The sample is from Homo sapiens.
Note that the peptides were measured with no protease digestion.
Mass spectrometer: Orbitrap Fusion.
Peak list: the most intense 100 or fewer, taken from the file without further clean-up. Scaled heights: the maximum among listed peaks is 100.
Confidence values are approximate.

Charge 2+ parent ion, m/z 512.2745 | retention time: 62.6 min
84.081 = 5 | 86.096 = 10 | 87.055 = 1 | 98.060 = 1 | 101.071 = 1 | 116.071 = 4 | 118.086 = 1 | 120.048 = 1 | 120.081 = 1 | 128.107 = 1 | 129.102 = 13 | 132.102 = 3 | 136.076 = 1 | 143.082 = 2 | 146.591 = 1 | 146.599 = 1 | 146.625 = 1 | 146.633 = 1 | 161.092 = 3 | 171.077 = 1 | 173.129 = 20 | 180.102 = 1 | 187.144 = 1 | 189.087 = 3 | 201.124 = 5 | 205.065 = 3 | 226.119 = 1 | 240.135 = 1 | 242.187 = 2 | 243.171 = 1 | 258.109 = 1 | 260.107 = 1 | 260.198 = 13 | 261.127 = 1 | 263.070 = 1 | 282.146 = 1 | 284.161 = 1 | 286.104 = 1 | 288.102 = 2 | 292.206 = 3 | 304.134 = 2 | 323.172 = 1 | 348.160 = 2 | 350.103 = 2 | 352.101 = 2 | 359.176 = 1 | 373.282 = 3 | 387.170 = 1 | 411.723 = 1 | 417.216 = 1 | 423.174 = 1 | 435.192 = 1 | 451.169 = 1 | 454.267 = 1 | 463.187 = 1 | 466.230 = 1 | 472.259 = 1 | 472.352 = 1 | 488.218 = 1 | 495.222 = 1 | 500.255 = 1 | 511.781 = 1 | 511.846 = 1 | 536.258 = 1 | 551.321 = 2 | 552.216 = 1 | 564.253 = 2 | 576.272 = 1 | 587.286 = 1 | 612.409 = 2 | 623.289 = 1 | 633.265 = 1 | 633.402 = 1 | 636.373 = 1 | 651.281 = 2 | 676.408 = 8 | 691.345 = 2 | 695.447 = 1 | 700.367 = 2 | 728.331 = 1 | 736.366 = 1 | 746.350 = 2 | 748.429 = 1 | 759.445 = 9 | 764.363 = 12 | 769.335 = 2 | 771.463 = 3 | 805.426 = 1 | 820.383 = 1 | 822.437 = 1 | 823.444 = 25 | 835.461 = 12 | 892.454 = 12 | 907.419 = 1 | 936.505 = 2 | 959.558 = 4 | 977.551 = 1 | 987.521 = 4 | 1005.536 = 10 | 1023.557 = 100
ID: STSDM(ox)LLKL
Match confidence: 0.99
Close rivals: none found
Elemental formula: C43H78N10O16S; Mass error: +2.6 ppm; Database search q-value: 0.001; Source protein: Pre-mRNA-splicing factor RBM22 (RBM22, Q9NW64); Position in protein: 142-150; Taxon: Homo sapiens; Precursor neutral mass: 1022.534 Da
Fragment matches: 132.102 y1, 260.198 y2, 373.282 y3, 633.402 y5, 748.429 y6, 835.461 y7, 936.505 y8, 189.087 b2, 892.454 b8, 242.187 y2-H2O, 243.171 y2-NH3, 771.463 y7-CH4SO, 171.077 b2-H2O, 258.109 b3-H2O, 161.092 a2, 350.103 int(SDM(ox)), 463.187 int(SDM(ox)L), 84.081 immonium K-NH3, 86.096 immonium L/I